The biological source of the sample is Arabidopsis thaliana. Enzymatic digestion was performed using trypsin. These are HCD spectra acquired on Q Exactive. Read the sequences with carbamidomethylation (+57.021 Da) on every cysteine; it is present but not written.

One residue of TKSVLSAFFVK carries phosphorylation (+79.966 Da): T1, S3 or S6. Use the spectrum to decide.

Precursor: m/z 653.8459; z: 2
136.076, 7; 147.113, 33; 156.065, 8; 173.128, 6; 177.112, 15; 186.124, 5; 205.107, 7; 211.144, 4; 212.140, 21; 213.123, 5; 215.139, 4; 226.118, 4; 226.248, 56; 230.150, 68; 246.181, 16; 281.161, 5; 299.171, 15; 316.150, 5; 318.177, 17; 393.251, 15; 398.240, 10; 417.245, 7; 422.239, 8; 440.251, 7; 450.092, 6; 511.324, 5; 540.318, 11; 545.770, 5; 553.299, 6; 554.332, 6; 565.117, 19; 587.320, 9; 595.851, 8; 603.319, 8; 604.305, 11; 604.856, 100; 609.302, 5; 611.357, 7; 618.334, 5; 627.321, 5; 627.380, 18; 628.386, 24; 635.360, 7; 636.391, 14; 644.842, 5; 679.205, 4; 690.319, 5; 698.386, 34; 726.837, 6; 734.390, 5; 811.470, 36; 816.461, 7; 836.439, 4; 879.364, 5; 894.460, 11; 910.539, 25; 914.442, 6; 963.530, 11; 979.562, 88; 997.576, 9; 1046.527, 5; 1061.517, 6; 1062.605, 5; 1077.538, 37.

Take b2 at 230.150, y10 2+ at 603.319 and y9 at 1077.538: this evidence fits S3 and not T1. The modification must be on S3, not on S6, to fit y6 at 698.386, y7 at 811.470 and y8 at 910.539. Modification site S3, peptide TKS[Phospho]VLSAFFVK.

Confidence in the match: confident
Peak annotations: 147.113: y1 | 212.140: b2-H2O | 213.123: b2-NH3 | 230.150: b2 | 246.181: y2 | 299.171: b3-H3PO4 | 393.251: y3 | 398.240: b4-H3PO4 | 511.324: b5-H3PO4 | 540.318: y4 | 554.332: y10-H3PO4 2+ | 603.319: y10 2+ | 604.856: precursor-H3PO4 2+ | 609.302: b5 | 611.357: y5 | 644.842: precursor-H2O 2+ | 698.386: y6 | 811.470: y7 | 816.461: b8-H3PO4 | 910.539: y8 | 914.442: b8 | 963.530: b9-H3PO4 | 979.562: y9-H3PO4 | 1061.517: b9 | 1062.605: b10-H3PO4 | 1077.538: y9